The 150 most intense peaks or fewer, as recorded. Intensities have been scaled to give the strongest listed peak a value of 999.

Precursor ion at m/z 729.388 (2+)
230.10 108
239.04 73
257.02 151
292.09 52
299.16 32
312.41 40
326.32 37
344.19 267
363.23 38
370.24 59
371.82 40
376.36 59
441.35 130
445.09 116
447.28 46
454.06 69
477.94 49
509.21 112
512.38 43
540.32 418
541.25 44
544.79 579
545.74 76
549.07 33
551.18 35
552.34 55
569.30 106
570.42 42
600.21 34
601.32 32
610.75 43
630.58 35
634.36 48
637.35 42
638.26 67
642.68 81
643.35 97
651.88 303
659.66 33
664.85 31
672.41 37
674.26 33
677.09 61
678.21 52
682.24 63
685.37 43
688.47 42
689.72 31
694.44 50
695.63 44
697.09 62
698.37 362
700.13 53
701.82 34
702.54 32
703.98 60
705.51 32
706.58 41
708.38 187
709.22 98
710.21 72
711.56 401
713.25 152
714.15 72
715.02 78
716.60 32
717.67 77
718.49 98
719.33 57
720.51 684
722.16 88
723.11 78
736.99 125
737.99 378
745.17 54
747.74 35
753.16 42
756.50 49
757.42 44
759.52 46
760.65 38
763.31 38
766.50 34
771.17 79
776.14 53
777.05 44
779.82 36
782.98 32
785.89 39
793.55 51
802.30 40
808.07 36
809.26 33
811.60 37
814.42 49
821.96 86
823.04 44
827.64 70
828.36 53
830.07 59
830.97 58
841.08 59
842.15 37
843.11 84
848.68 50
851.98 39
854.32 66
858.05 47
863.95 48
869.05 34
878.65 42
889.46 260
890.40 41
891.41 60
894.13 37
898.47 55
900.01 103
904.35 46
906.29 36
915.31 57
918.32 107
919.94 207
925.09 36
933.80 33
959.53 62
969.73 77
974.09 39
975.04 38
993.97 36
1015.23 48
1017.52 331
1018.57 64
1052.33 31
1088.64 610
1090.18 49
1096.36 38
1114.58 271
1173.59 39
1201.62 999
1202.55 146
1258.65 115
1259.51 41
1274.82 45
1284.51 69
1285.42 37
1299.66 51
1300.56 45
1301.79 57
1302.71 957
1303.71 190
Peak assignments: 257.02 (y2 +TH), 370.24 (y3 +L), 569.30 (y5 +QA), 918.32 (y7 +WY), 1017.52 (y8 +V), 509.21 (y8^2), 1114.58 (y9 +P), 344.19 (b1 +[TMT6plex]-N), 540.32 (b3 +PV), 889.46 (b5 +WY), 1088.64 (b7 +QA), 1201.62 (b8 +L), 1302.71 (b9 +T), 708.38 (b4-18), 512.38 (a3), 698.37 (a4), 441.35 (b2 or y4), 720.51 (precursor-18^2), 541.25 (b3 iso1), 570.42 (y5 iso1), 709.22 (b4-18 iso1), 890.40 (b5 iso1), 1018.57 (y8 iso1), 1202.55 (b8 iso1), 1303.71 (b9 iso1)
Best candidate: [TMT6plex]-NPVWYQALTH (secure, 99%)
Explained intensity: 45%
Bonds covered: 7 of 9
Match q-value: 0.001
Protein's organism: Homo sapiens
Measured neutral mass: 1456.761 Da
Peptide ends: one end was not made by the enzyme
Residues whose order the peaks leave open: W4-Y5, Q6-A7

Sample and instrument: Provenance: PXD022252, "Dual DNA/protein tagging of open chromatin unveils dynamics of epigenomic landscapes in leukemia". Sampled organism(s): Homo sapiens. Sample details: material: nuclear lysate; extract: streptavidin enrichment of biotin-tagged chromatin proteins. Proteolysis was carried out with trypsin. Precursors were fragmented using CID; instrument: LTQ Orbitrap. Fragment masses are of low resolution, good to about 0.5 m/z.